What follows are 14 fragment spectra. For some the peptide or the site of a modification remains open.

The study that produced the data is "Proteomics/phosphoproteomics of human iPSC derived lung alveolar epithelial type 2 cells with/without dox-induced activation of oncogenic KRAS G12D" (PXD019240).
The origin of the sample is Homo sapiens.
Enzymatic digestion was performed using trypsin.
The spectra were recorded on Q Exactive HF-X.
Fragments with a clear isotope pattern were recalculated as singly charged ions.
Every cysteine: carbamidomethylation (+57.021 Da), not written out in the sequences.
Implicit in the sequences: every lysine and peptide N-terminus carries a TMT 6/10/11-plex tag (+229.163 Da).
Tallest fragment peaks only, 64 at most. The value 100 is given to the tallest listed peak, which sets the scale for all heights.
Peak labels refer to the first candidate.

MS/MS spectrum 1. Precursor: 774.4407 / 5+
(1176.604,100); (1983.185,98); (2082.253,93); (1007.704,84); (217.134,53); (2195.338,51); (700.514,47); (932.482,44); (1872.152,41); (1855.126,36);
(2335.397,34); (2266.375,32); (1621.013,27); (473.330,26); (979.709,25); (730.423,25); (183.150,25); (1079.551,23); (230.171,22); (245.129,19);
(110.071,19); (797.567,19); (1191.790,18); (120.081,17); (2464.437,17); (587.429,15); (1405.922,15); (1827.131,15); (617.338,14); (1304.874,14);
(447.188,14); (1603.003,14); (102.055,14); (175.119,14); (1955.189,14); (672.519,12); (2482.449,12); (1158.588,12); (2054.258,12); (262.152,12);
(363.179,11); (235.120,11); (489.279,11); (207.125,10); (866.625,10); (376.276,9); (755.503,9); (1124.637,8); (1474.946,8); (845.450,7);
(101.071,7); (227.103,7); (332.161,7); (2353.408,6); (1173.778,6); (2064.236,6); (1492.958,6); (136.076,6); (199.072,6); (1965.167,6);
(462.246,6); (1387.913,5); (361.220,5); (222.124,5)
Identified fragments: 175.119 y1 +R, 262.152 y2 +S, 361.220 y3 +V, 489.279 y4 +Q, 617.338 y5 +Q, 730.423 y6 +L, 845.450 y7 +D, 932.482 y8 +S, 1079.551 y9 +F, 1176.604 y10 +P, 587.429 b1 +K, 700.514 b2 +L, 797.567 b3 +P, 1007.704 b5 +PL, 1191.790 b7 +PS, 1304.874 b8 +L, 1405.922 b9 +T, 1492.958 b10 +S, 1621.013 b11 +Q, 1855.126 b13 +PH, 1983.185 b14 +Q, 2082.253 b15 +V, 2195.338 b16 +L, 2266.375 b17 +A, 2353.408 b18 +S, 2482.449 b19 +E, 1158.588 y10-H2O, 1173.778 b7-H2O, 1387.913 b9-H2O, 1474.946 b10-H2O, 1603.003 b11-H2O, 1965.167 b14-H2O, 2064.236 b15-H2O, 2335.397 b18-H2O, 2464.437 b19-H2O, 672.519 a2, 979.709 a5, 1827.131 a13, 1955.189 a14, 2054.258 a15, 207.125 int(PH-CO), 217.134 int(PF-CO), 227.103 int(EP), 235.120 int(PH), 245.129 int(PF), 332.161 int(PFS), 363.179 int(QPH), 447.188 int(PFSD), 462.246 int(PHQV), 101.071 immonium Q, 102.055 immonium E, 110.071 immonium H, 120.081 immonium F, 230.171 whole tag
Ranking:
1. KLPPLPSLTSQPHQVLASEPIPFSDLQQVSR (prob. 0.99)
Measured neutral mass: 3867.167 Da

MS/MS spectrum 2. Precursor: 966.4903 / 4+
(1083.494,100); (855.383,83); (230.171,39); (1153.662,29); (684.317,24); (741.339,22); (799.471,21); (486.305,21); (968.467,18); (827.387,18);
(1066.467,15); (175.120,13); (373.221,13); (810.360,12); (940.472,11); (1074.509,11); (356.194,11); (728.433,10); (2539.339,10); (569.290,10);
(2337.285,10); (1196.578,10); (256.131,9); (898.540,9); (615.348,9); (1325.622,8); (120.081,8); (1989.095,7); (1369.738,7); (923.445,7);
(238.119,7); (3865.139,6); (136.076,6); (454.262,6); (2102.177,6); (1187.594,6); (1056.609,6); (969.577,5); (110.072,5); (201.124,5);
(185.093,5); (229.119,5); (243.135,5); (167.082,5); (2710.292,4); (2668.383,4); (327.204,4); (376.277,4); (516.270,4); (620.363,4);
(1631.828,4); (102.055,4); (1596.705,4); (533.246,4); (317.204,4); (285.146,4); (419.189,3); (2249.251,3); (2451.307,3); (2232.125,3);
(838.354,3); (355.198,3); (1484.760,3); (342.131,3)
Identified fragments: 175.120 y1 +R, 373.221 y3 +PT, 486.305 y4 +L, 615.348 y5 +E, 728.433 y6 +L, 799.471 y7 +A, 898.540 y8 +V, 969.577 y9 +A, 1056.609 y10 +S, 1153.662 y11 +P, 1369.738 y13 +SE, 1484.760 y14 +D, 1631.828 y15 +F, 1989.095 y16 +K, 2102.177 y17 +L, 2249.251 y18 +F, 2451.307 y20 +DS, 317.204 b1 +S, 454.262 b2 +H, 569.290 b3 +D, 285.146 b3^2, 684.317 b4 +D, 741.339 b5 +G, 855.383 b6 +N, 968.467 b7 +I, 1083.494 b8 +D, 1196.578 b9 +L, 1325.622 b10 +E, 2232.125 b16, 2710.292 b20, 356.194 y3-NH3, 838.354 b6-NH3, 419.189 b6-H2O^2, 1066.467 b8-NH3, 533.246 b8-H2O^2, 1596.705 b13-H2O, 827.387 a6, 940.472 a7, 167.082 int(PS-H2O), 185.093 int(PS), 201.124 int(ID-CO), 229.119 int(ID), 238.119 int(PSA-H2O), 243.135 int(LE), 256.131 int(PSA), 355.198 int(PSAV), 620.363 int(KFD), 102.055 immonium E, 110.072 immonium H, 120.081 immonium F, 230.171 whole tag
Ranking:
1. SHDDGNIDLESDSFLKFDSEPSAVALELPTR (prob. 0.99)
Measured neutral mass: 3861.932 Da

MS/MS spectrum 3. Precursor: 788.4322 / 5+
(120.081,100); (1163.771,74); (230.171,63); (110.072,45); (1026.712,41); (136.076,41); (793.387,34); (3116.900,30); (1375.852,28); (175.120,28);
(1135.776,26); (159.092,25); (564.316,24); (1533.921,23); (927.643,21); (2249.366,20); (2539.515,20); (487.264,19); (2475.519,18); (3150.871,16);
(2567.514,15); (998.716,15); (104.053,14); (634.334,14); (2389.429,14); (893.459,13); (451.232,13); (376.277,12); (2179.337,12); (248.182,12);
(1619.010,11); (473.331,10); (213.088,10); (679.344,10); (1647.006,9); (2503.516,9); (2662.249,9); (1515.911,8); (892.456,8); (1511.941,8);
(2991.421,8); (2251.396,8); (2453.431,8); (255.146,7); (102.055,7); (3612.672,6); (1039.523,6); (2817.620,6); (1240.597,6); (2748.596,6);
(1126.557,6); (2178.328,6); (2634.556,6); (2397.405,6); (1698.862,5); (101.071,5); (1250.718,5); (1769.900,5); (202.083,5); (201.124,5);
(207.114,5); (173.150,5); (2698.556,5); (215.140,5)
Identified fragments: 175.120 y1 +R, 451.232 y3 +FE, 564.316 y4 +I, 679.344 y5 +D, 793.387 y6 +N, 892.456 y7 +V, 1039.523 y8 +F, 1126.557 y9 +S, 1240.597 y10 +N, 927.643 b4, 1026.712 b5 +V, 1163.771 b6 +H, 1375.852 b8 +PD, 1533.921 b10 +TG, 1647.006 b11 +I, 2178.328 b14 +SSK, 2249.366 b15 +A, 2453.431 b17 +M(+15.99)G, 1515.911 b10-H2O, 2389.429 b17-CH4SO, 998.716 a5, 1135.776 a6, 1619.010 a11, 201.124 int(IS), 202.083 int(NS), 213.088 int(PD), 101.071 immonium Q, 102.055 immonium E, 104.053 immonium M, 110.072 immonium H, 120.081 immonium F, 230.171 whole tag, 893.459 y7 isotope, 2179.337 b14 isotope
Ranking:
1. VLKQVHPDTGISSKAM(+15.99)GIMNSFVNDIFER at M+1 (prob. 0.90)
Measured neutral mass: 3937.125 Da (M+1 peak)

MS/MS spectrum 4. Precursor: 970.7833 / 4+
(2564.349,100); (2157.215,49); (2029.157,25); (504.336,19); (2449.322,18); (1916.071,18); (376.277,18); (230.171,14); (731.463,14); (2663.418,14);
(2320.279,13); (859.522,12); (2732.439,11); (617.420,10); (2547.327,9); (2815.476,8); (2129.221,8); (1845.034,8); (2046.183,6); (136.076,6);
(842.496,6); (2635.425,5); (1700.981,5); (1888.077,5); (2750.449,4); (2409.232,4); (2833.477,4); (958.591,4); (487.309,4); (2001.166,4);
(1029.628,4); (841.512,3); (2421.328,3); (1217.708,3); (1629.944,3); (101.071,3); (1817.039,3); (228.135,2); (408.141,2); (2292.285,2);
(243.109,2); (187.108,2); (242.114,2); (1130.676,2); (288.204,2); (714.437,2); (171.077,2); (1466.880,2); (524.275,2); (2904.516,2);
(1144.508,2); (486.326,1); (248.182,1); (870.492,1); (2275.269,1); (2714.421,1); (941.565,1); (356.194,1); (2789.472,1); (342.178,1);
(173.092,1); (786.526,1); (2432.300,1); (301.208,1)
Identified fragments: 376.277 y1 +K, 504.336 y2 +Q, 617.420 y3 +L, 731.463 y4 +N, 859.522 y5 +Q, 958.591 y6 +V, 1029.628 y7 +A, 1130.676 y8 +T, 1217.708 y9 +S, 301.208 b1 +A, 786.526 b3 +QK, 1466.880 b6 +YCK, 1629.944 b7 +Y, 1700.981 b8 +A, 1845.034 b10 +GS, 1916.071 b11 +A, 2029.157 b12 +L, 2157.215 b13 +Q, 2320.279 b14 +Y, 2449.322 b15 +E, 2564.349 b16 +D, 2663.418 b17 +V, 2750.449 b18 +S, 486.326 y2-H2O, 487.309 y2-NH3, 714.437 y4-NH3, 842.496 y5-NH3, 941.565 y6-NH3, 870.492 b9-H2O^2, 2432.300 b15-NH3, 2547.327 b16-NH3, 2732.439 b18-H2O, 2833.477 b19-H2O, 2904.516 b20-H2O, 1817.039 a10, 1888.077 a11, 2001.166 a12, 2129.221 a13, 2292.285 a14, 2421.328 a15, 2635.425 a17, 173.092 int(TA), 187.108 int(VS), 228.135 int(VQ), 243.109 int(QN), 342.178 int(VQN), 356.194 int(QNL), 408.141 int(YED), 101.071 immonium Q, 136.076 immonium Y, 230.171 whole tag
Ranking:
1. AQKYCKYAGSALQYEDVSTAVQNLQK (prob. 0.99)
Measured neutral mass: 3879.104 Da

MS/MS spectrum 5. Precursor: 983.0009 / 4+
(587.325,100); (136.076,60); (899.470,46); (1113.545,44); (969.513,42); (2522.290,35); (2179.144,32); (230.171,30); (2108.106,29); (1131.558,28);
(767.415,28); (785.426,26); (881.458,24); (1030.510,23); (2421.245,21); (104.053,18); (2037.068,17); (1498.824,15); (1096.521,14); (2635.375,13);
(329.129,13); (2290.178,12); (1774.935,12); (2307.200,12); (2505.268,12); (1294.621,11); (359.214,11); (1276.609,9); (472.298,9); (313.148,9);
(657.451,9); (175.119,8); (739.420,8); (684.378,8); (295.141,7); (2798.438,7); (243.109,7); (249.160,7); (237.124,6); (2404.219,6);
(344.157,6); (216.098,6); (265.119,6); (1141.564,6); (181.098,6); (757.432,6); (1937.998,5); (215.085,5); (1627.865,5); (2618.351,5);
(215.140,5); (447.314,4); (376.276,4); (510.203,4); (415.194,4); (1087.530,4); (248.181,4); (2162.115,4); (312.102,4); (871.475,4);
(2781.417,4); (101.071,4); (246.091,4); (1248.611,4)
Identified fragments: 175.119 y1 +R, 969.513 y5, 1141.564 y7 +GD, 1498.824 y8 +K, 1627.865 y9 +E, 1774.935 y10 +F, 1937.998 y11 +Y, 2037.068 y12 +V, 2108.106 y13 +A, 2179.144 y14 +A, 2307.200 y15 +Q, 2421.245 y16 +N, 2522.290 y17 +T, 2635.375 y18 +I, 2798.438 y19 +Y, 359.214 b1 +E, 472.298 b2 +L, 587.325 b3 +D, 684.378 b4 +P, 785.426 b5 +T, 899.470 b6 +N, 1030.510 b7 +M, 1131.558 b8 +T, 1294.621 b9 +Y, 2162.115 y14-NH3, 2290.178 y15-NH3, 2404.219 y16-NH3, 2505.268 y17-NH3, 2618.351 y18-NH3, 2781.417 y19-NH3, 767.415 b5-H2O, 881.458 b6-H2O, 1113.545 b8-H2O, 1276.609 b9-H2O, 757.432 a5, 871.475 a6, 215.140 int(IT), 216.098 int(TN), 237.124 int(TY-CO), 243.109 int(NQ), 246.091 int(NM), 265.119 int(TY), 344.157 int(TNQ), 415.194 int(TNQA), 510.203 int(NMTY), 101.071 immonium Q, 104.053 immonium M, 136.076 immonium Y, 230.171 whole tag
Ranking:
1. ELDPTNMTYITNQAAVYFEKGDYNKCR (prob. 0.99)
Measured neutral mass: 3927.974 Da

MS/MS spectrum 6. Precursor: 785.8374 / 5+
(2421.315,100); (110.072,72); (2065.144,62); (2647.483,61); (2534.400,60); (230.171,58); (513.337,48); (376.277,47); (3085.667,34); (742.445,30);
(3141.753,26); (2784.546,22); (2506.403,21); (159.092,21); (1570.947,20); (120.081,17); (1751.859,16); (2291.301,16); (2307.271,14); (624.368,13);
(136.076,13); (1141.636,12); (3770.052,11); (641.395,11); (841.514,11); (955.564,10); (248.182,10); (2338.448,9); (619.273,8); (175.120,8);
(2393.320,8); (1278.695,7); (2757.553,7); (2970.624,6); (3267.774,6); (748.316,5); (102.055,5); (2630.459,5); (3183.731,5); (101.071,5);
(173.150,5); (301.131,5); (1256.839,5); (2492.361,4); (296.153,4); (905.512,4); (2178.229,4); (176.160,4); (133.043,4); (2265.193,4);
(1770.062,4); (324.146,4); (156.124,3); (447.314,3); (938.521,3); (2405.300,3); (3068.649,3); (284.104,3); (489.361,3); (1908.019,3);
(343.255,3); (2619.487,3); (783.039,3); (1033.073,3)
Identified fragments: 376.277 y1 +K, 513.337 y2 +H, 641.395 y3 +Q, 742.445 y4 +T, 841.514 y5 +V, 955.564 y6 +N, 1141.636 y7 +W, 1278.695 y8 +H, 619.273 b3 +NCD, 748.316 b4 +E, 2065.144 b11, 1033.073 b11^2, 2178.229 b12 +I, 2307.271 b13 +E, 2421.315 b14 +N, 2534.400 b15 +I, 2647.483 b16 +L, 2784.546 b17 +H, 2970.624 b18 +W, 3183.731 b20 +NV, 624.368 y3-NH3, 938.521 y6-NH3, 2630.459 b16-NH3, 3267.774 b21-NH3, 2393.320 a14, 2506.403 a15, 2619.487 a16, 296.153 int(HW-CO), 301.131 int(WN), 324.146 int(HW), 101.071 immonium Q, 102.055 immonium E, 110.072 immonium H, 120.081 immonium F, 133.043 immonium C(cam), 159.092 immonium W, 230.171 whole tag
Ranking:
1. NCDEFLVKKQDIENILHWNVTQHK (prob. 0.99)
Measured neutral mass: 3924.151 Da

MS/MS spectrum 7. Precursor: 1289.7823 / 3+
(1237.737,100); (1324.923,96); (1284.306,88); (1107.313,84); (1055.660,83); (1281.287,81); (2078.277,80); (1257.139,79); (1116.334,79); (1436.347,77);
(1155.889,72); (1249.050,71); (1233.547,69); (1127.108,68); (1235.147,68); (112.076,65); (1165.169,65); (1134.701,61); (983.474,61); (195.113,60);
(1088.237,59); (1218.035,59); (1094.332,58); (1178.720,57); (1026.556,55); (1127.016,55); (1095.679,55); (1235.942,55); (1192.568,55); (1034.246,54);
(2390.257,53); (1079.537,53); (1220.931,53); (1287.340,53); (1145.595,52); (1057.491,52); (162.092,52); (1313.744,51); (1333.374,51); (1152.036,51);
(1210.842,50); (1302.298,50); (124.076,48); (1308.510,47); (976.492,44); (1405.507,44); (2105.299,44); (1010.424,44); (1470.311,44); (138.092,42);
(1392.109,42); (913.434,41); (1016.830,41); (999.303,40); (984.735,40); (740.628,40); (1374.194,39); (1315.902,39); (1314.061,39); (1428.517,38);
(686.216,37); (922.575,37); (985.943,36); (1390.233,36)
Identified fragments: nothing assigned
Ranking: no confident match
Measured neutral mass: 3866.325 Da

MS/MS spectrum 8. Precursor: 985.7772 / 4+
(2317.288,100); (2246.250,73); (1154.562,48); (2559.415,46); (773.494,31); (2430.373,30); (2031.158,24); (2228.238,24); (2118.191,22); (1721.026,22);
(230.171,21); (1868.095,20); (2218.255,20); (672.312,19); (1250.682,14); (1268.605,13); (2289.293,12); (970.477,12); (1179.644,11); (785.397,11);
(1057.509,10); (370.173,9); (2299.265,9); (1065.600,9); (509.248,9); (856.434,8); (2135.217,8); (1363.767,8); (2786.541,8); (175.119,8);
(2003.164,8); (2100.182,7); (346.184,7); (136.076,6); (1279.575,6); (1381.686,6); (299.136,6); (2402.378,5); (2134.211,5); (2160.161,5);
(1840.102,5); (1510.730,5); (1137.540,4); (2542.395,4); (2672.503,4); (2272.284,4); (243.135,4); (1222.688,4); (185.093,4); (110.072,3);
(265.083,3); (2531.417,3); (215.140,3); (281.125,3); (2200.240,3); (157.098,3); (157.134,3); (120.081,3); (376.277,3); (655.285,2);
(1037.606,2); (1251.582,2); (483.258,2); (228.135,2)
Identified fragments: 175.119 y1 +R, 346.184 y3 +GN, 509.248 y4 +Y, 672.312 y5 +Y, 785.397 y6 +I, 856.434 y7 +A, 970.477 y8 +N, 1057.509 y9 +S, 1154.562 y10 +P, 1268.605 y11 +N, 1381.686 y12 +L, 1510.730 y13 +E, 773.494 b3 +AKD, 1065.600 b5 +YE, 1179.644 b6 +N, 1250.682 b7 +A, 1363.767 b8 +I, 1721.026 b9 +K, 1868.095 b10 +F, 2031.158 b11 +Y, 2118.191 b12 +S, 2246.250 b13 +Q, 2317.288 b14 +A, 2430.373 b15 +I, 2559.415 b16 +E, 2672.503 b17 +L, 2786.541 b18 +N, 655.285 y5-NH3, 1137.540 y10-NH3, 1251.582 y11-NH3, 2100.182 b12-H2O, 2228.238 b13-H2O, 2299.265 b14-H2O, 2542.395 b16-NH3, 1037.606 a5, 1222.688 a7, 1840.102 a10, 2003.164 a11, 2218.255 a13, 2289.293 a14, 2402.378 a15, 2531.417 a16, 157.098 int(PS-CO), 185.093 int(PS), 215.140 int(IE-CO), 228.135 int(LN), 243.135 int(IE), 281.125 int(NPS-H2O), 299.136 int(NPS), 370.173 int(PSNA), 483.258 int(PSNAI), 120.081 immonium F, 136.076 immonium Y, 230.171 whole tag
Ranking:
1. AKDYENAIKFYSQAIELNPSNAIYYGNR (prob. 0.99)
Measured neutral mass: 3939.080 Da

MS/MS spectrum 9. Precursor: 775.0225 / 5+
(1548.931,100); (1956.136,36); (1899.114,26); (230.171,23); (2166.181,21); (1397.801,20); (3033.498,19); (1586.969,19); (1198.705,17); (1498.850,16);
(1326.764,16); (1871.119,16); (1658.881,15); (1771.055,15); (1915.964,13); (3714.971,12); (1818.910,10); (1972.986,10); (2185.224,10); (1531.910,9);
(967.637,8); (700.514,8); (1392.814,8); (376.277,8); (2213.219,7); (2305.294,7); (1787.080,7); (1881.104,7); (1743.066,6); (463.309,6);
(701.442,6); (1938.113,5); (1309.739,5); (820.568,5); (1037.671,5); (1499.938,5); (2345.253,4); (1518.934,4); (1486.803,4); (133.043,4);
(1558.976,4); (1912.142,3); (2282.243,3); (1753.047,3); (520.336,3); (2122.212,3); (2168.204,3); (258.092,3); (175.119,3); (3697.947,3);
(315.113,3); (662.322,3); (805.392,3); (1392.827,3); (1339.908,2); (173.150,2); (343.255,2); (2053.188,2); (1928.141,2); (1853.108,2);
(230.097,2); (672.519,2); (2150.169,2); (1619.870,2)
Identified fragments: 376.277 y1 +K, 463.309 y2 +S, 820.568 y3 +K, 967.637 y4 +F, 1198.705 y6 +CA, 1326.764 y7 +Q, 1397.801 y8 +A, 1498.850 y9 +T, 1658.881 y10 +C, 1818.910 y11 +C, 1915.964 y12 +P, 1972.986 y13 +G, 343.255 b1 +L, 700.514 b2 +K, 1339.908 b6, 1499.938 b7 +C, 1586.969 b8 +S, 1771.055 b10 +PS, 1899.114 b11 +Q, 1956.136 b12 +G, 2053.188 b13 +P, 2213.219 b14 +C, 1309.739 y7-NH3, 1753.047 b10-H2O, 1881.104 b11-H2O, 1938.113 b12-H2O, 3033.498 b21-H2O, 672.519 a2, 1558.976 a8, 1743.066 a10, 1871.119 a11, 1928.141 a12, 2185.224 a14, 230.097 int(PC-CO), 258.092 int(PC), 315.113 int(GPC), 133.043 immonium C(cam), 230.171 whole tag
Ranking:
1. LKPGKQCSPSQGPCCTAQCAFKSK (prob. 0.99)
Measured neutral mass: 3870.076 Da

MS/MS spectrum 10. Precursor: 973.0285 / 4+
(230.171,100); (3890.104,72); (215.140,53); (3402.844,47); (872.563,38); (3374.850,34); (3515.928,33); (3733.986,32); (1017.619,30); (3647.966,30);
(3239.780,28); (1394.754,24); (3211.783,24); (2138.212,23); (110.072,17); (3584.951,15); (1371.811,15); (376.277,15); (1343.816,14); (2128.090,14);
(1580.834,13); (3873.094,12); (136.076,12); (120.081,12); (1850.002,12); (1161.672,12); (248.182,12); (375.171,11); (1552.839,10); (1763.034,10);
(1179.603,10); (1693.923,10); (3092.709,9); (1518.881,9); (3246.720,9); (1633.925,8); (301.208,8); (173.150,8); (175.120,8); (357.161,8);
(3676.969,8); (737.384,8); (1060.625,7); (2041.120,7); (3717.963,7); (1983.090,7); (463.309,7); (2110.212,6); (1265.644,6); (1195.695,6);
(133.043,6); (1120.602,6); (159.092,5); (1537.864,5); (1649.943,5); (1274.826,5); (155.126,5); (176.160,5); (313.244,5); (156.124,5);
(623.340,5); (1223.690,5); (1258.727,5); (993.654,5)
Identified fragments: 376.277 y1 +K, 463.309 y2 +S, 623.340 y3 +C, 737.384 y4 +N, 1179.603 y8, 1649.943 y10 +LK, 1763.034 y11 +I, 2041.120 y13 +YD, 301.208 b1 +A, 1017.619 b5, 1161.672 b7 +SG, 1258.727 b8 +P, 1371.811 b9 +L, 1518.881 b10 +F, 1343.816 a9, 120.081 immonium F, 133.043 immonium C(cam), 136.076 immonium Y, 230.171 whole tag
Ranking:
1. AMLKDSGPLFNTDYDILKSNLQNCSK (prob. 0.99)
Measured neutral mass: 3888.085 Da

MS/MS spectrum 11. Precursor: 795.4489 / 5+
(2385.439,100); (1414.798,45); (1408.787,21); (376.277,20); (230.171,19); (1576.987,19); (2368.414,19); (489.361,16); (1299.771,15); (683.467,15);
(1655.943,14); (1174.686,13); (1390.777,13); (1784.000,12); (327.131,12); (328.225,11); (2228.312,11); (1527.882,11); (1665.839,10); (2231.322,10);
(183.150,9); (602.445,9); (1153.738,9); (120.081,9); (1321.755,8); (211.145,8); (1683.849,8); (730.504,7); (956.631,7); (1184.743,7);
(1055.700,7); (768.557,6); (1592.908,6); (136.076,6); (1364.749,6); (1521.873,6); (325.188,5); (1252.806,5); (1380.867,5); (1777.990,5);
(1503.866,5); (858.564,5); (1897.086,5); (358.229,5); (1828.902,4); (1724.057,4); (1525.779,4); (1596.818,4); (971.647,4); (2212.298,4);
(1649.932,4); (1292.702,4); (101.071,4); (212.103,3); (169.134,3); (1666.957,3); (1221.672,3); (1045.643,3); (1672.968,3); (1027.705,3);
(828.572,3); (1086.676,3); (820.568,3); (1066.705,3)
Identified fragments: nothing assigned
Ranking: none found
Measured neutral mass: 3972.208 Da

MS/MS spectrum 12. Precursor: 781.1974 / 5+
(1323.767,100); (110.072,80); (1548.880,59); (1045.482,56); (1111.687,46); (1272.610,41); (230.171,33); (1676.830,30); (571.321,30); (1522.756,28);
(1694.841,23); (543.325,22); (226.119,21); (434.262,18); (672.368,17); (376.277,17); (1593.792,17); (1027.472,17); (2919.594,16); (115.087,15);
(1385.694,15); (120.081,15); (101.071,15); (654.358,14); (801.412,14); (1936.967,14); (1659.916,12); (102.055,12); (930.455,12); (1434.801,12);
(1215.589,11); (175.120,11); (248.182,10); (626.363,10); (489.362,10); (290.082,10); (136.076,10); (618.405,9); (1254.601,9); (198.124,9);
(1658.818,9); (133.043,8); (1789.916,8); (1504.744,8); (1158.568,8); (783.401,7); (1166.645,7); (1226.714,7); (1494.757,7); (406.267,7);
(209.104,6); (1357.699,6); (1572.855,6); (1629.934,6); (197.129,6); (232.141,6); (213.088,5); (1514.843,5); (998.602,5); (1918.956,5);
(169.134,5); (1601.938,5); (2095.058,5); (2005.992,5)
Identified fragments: 175.120 y1 +R, 232.141 y2 +G, 998.602 y6, 1111.687 y7 +L, 1226.714 y8 +D, 1323.767 y9 +P, 1548.880 y11 +PQ, 2095.058 y15, 434.262 b2 +GF, 571.321 b3 +H, 672.368 b4 +T, 801.412 b5 +E, 930.455 b6 +E, 1045.482 b7 +D, 1158.568 b8 +I, 1215.589 b9 +G, 1272.610 b10 +G, 1385.694 b11 +L, 1522.756 b12 +H, 1593.792 b13 +A, 1694.841 b14 +T, 1936.967 b16 +IE, 1434.801 y10-NH3, 1659.916 y12-NH3, 654.358 b4-H2O, 783.401 b5-H2O, 1027.472 b7-H2O, 1254.601 b10-H2O, 1504.744 b12-H2O, 1676.830 b14-H2O, 1789.916 b15-H2O, 1918.956 b16-H2O, 406.267 a2, 543.325 a3, 1357.699 a11, 1494.757 a12, 198.124 int(QP-CO), 209.104 int(HA), 213.088 int(PD), 226.119 int(QP), 290.082 int(EC), 101.071 immonium Q, 102.055 immonium E, 110.072 immonium H, 120.081 immonium F, 133.043 immonium C(cam), 136.076 immonium Y, 230.171 whole tag
Ranking:
1. GFHTEEDIGGLHATIECEQPQPDLYKFVGR (prob. 0.99)
Measured neutral mass: 3900.951 Da

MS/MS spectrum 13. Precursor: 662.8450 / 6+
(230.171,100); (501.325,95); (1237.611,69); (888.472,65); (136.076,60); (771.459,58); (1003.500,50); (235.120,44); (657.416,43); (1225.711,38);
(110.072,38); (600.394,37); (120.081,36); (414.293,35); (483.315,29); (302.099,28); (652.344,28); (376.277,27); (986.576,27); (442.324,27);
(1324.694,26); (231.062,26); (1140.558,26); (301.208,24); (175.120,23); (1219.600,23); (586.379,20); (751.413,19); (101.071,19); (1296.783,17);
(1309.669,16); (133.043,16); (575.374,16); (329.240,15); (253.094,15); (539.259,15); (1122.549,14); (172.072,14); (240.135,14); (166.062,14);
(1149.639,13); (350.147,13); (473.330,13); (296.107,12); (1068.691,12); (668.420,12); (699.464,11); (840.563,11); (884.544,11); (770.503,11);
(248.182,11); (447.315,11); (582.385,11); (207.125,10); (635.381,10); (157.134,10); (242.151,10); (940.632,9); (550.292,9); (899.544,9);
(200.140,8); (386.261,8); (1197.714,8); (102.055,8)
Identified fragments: nothing assigned
Ranking: unassigned
Measured neutral mass: 3971.026 Da

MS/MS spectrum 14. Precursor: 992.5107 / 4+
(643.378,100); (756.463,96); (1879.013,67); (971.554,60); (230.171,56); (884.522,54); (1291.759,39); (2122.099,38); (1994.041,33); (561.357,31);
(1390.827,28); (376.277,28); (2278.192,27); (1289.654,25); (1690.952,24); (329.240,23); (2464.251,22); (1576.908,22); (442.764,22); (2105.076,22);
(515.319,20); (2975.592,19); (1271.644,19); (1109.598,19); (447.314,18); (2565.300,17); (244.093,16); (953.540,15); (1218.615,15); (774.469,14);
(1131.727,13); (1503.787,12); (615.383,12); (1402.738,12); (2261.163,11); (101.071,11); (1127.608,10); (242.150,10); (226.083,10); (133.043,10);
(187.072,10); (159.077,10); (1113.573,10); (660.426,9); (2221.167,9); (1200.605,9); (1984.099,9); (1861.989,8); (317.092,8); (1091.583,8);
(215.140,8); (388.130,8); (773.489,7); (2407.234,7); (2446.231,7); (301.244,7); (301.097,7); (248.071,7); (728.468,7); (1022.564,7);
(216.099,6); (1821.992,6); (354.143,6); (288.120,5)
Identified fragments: 376.277 y1 +K, 447.314 y2 +A, 561.357 y3 +N, 660.426 y4 +V, 774.469 y5 +N, 1131.727 y6 +K, 1291.759 y7 +C, 1390.827 y8 +V, 1576.908 y9 +W, 1690.952 y10 +N, 1821.992 y11 +M, 1879.013 y12 +G, 1994.041 y13 +D, 2122.099 y14 +Q, 2221.167 y15 +V, 2278.192 y16 +G, 2407.234 y17 +E, 2464.251 y18 +G, 2565.300 y19 +T, 329.240 b1 +V, 515.319 b2 +W, 643.378 b3 +Q, 756.463 b4 +I, 884.522 b5 +Q, 971.554 b6 +S, 1218.615 b8 +CS, 1289.654 b9 +A, 1402.738 b10 +L, 1503.787 b11 +T, 1861.989 y12-NH3, 2105.076 y14-NH3, 2261.163 y16-NH3, 2446.231 y18-H2O, 953.540 b6-H2O, 1113.573 b7-H2O, 1200.605 b8-H2O, 1271.644 b9-H2O, 301.244 a1, 615.383 a3, 728.468 a4, 159.077 int(SA), 187.072 int(GE), 215.140 int(LT), 216.099 int(QS), 242.150 int(QI), 244.093 int(QD), 248.071 int(SC), 288.120 int(TGE), 101.071 immonium Q, 133.043 immonium C(cam), 230.171 whole tag
Ranking:
1. VWQIQSCSALTGEGVQDGMNWVCKNVNAK (prob. 0.99)
Measured neutral mass: 3966.014 Da